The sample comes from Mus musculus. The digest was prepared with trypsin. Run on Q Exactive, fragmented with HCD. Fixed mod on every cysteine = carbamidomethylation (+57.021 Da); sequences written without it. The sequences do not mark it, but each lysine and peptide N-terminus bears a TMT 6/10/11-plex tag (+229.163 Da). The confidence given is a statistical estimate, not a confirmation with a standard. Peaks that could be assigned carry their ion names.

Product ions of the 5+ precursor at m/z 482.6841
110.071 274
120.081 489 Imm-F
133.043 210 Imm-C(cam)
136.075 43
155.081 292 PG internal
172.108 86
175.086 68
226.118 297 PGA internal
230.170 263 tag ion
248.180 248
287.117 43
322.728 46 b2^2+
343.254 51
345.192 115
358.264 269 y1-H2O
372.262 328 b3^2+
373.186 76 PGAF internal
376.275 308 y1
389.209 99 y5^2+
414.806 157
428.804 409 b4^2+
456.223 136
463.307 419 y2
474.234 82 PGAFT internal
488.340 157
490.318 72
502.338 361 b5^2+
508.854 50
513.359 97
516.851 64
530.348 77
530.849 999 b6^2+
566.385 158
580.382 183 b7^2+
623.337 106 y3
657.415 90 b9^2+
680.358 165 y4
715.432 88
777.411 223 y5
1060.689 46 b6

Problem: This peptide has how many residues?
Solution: Residues: 17.

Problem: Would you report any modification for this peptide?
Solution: No modification to report.

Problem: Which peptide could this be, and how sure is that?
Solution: KGVLFGVPGAFTPGCSK [very high, 99%]